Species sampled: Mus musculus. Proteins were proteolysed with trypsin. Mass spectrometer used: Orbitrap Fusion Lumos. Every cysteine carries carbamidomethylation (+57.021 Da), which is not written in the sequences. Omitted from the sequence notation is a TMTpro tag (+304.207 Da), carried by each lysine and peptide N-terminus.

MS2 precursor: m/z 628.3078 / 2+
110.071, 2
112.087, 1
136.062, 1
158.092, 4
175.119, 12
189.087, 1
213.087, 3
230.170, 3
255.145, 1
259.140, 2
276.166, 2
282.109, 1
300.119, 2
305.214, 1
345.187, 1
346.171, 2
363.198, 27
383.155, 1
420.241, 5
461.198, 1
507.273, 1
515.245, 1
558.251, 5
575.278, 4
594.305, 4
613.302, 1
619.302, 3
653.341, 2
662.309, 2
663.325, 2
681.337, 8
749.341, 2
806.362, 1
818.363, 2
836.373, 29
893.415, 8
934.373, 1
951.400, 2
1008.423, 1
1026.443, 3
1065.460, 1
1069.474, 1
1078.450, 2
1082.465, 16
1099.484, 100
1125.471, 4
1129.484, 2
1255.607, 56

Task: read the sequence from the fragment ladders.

The precursor ion (m/z 628.3078, charge 2+) has a neutral mass of 1254.601 Da.

y series, C-terminal residue first, counted from water plus a proton (19.018):
y1 175.119: +156.101 = R
y2 276.166: +101.047 = T
y3 363.198: +87.032 = S
y5 575.278: +212.080 = a gap that could be D + P
y6 662.309: +87.031 = S
y7 749.341: +87.032 = S
y8 836.373: +87.032 = S
MH+ - last y ion: 419.24 = D with the terminal +304.21

b series read N-terminus first; origin at a proton (1.007):
b1 420.241: +419.234 = D with the terminal +304.21
b2 507.273: +87.032 = S
b3 594.305: +87.032 = S
b4 681.337: +87.032 = S
b6 893.415: +212.078 = a gap that could be D + P
The last b ion falls 344.18 short of MH+ minus water, which corresponds to unidentified residues

The steps fix DSSS[212.078 Da]STR, where a mass stands for residues that they leave open.

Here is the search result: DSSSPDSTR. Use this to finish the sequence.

PD weighs 212.080, for the gap of 212.078.
Total: 1254.601 Da calculated, 1254.601 Da from the precursor.

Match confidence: secure, 99%
Peak labels: y1 (175.119), y2 (276.166), y3 (363.198), y5 (575.278), y6 (662.309), y7 (749.341), y8 (836.373), b1 (420.241), b2 (507.273), b3 (594.305), b4 (681.337), b6 (893.415), y1-NH3 (158.092), y2-NH3 (259.140), y3-H2O (345.187), y3-NH3 (346.171), y4-NH3 (461.198), y5-NH3 (558.251), y8-H2O (818.363), b4-H2O (663.325), a4 (653.341), parent-H2O^2+ (619.302), parent (1255.607), int SPD-H2O (282.109), int SPD (300.119), R-NH3 immonium (112.087), tag ion (305.214)